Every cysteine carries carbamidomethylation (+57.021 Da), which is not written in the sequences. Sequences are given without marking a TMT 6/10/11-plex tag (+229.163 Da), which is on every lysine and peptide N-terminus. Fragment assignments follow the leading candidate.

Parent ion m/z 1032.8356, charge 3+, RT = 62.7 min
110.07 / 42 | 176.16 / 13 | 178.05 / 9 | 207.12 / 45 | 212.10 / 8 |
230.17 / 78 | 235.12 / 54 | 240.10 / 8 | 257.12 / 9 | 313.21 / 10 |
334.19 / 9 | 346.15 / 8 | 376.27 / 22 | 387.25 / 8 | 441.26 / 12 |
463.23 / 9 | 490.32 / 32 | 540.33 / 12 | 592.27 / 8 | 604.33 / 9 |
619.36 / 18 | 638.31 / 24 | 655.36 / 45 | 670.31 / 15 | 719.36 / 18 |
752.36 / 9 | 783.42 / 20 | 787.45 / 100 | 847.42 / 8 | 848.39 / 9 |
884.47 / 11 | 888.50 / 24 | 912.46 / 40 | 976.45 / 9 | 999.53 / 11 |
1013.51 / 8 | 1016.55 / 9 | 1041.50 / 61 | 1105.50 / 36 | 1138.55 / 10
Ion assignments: 376.27 y1 +K; 490.32 y2 +N; 619.36 y3 +E; 787.45 y5 +PA; 888.50 y6 +T; 1016.55 y7 +Q; 604.33 b3 +M[Oxidation]QV; 719.36 b4 +D; 847.42 b5 +Q; 976.45 b6 +E; 1105.50 b7 +E; 670.31 b9^2 +PH; 999.53 y7-NH3; 441.26 b2-CH4SO; 540.33 b3-CH4SO; 655.36 b4-CH4SO; 783.42 b5-CH4SO; 912.46 b6-CH4SO; 1041.50 b7-CH4SO; 1138.55 b8-CH4SO; 334.19 internal PHV; 463.23 internal EPHV; 592.27 internal PHVEE; 110.07 immonium H; 230.17 tag ion
Peptide call: M[Oxidation]QVDQEEPHVEEQQQQTPAENK (prob. 99%)
PTMs: oxidation on M1; Chemical formula: C123[13C]8H208N34[15N]2O48S; Monoisotopic mass: 3095.4872 Da; Precursor error: -0.7 ppm; Explained intensity: 74%; Protein's organism: Homo sapiens; Neutral mass: 3095.485 Da; Stretches of unproven order: M1-V3, P8-H9, V10-Q15, P18-A19

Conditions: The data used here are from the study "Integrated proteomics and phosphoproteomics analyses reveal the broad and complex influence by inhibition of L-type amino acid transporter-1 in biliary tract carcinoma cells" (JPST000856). Taxon: Homo sapiens. Recorded for this sample: strain: KKU-213; material: biliary tract cancer cells; extract: whole proteome. The peptides result from digestion with trypsin. Note that the instrument was Q Exactive.